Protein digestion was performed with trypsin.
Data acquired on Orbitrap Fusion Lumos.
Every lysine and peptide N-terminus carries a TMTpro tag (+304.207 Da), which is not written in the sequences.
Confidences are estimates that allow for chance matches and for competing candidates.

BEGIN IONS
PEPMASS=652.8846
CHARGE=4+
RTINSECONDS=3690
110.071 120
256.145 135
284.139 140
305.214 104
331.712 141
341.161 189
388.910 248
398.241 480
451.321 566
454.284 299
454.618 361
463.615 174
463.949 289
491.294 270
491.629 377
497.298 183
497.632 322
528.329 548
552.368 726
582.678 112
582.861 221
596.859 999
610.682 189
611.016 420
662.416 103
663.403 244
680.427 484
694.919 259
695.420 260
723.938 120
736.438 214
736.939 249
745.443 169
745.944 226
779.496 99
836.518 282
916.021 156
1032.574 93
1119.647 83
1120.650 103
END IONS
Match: NFGKHPVTPWGVQTK [confident]
Modified residues: only the fixed ones
Error: -0.5 ppm
Cleavages seen: 9 of 14
Precursor neutral mass: 2607.509 Da
Stretches of unproven order: N1-K4, P6-V7, P9-W10
Fragment assignments: [(110.071, "Imm-H"), (256.145, "int PW-CO"), (284.139, "int PW"), (305.214, "whole tag"), (331.712, "y3-H2O++"), (341.161, "int PWG"), (398.241, "b5+++"), (451.321, "y1"), (463.615, "b7+++"), (463.949, "b7+++ iso1"), (497.298, "b8+++"), (497.632, "b8+++ iso1"), (528.329, "b4++"), (552.368, "y2"), (596.859, "b5++"), (610.682, "b11+++"), (662.416, "y3-H2O"), (663.403, "y3-NH3"), (680.427, "y3"), (694.919, "b7++"), (695.420, "b7++ iso1"), (736.438, "b8-H2O++"), (736.939, "b8-H2O++ iso1"), (745.443, "b8++"), (745.944, "b8++ iso1"), (779.496, "y4"), (836.518, "y5"), (1119.647, "y7"), (1120.650, "y7 iso1")]